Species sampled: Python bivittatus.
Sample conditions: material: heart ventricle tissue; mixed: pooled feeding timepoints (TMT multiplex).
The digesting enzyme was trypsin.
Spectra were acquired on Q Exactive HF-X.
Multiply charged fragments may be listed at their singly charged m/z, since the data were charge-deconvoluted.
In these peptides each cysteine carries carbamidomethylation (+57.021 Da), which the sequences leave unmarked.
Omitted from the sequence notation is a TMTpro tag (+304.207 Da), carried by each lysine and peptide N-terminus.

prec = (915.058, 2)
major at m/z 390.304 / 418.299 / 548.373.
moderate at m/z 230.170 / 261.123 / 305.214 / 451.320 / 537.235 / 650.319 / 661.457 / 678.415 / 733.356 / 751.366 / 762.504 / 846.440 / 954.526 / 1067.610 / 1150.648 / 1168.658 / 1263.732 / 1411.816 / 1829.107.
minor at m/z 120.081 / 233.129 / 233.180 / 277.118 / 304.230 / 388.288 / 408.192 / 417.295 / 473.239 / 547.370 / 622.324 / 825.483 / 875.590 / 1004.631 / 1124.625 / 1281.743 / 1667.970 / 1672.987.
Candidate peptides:
* IPYFELTIPK	99%
Modifications: only the fixed ones
Theoretical neutral mass: 1828.0996 Da
Intensity explained: 87%
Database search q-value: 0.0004
Protein: Apolipoprotein B-100 (APOB, A0A9F3QUS3)
Protein positions: 3776-3785
Precursor neutral mass: 1828.101 Da
Residues the ladder does not order: P2-Y3
Assigned peaks: imm F at 120.08, internal PY-CO at 233.13, internal PY at 261.12, internal FE at 277.12, cleaved tag at 305.21, a1 at 390.30, internal PYF at 408.19, b1 at 418.30, y1 at 451.32, internal PYFE at 537.24, y2 at 548.37, internal PYFEL at 650.32, y3 at 661.46, b3 at 678.42, internal PYFELT at 751.37, y4 at 762.50, b4 at 825.48, y5 at 875.59, b5 at 954.53, y6 at 1004.63, b6 at 1067.61, b7-H2O at 1150.65, b7 at 1168.66, b8-H2O at 1263.73, b8 at 1281.74, y9 at 1411.82, parent at 1829.11